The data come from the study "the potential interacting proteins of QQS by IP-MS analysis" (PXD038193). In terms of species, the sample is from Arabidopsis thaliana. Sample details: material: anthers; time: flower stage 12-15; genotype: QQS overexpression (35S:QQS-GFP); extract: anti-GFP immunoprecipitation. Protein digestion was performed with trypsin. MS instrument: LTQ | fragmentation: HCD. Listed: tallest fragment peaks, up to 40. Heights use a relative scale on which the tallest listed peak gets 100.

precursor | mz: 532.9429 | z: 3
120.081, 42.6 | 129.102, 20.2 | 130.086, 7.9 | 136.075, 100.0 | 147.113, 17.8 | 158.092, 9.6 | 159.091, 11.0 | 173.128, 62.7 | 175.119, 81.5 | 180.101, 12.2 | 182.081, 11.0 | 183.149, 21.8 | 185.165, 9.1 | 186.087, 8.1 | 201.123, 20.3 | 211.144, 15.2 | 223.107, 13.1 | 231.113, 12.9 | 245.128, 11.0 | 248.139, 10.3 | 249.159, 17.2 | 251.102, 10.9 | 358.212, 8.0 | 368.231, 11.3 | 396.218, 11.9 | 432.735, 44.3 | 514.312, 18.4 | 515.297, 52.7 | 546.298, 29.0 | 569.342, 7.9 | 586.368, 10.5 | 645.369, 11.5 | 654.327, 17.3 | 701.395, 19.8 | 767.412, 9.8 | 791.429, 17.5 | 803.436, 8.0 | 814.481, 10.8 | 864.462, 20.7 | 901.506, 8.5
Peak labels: [(175.119, "y1"), (546.298, "y5"), (645.369, "y6"), (186.087, "b2"), (158.092, "a2"), (120.081, "imm. F"), (136.075, "imm. Y")]
Top hit: NAAIANSYFVGSINR
Certainty: fairly confident
Modified residues: none
Error: +0.8 ppm
Matched intensity: 33%
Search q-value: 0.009
Residues whose order the peaks leave open: N1-A2, A3-F9, G11-N14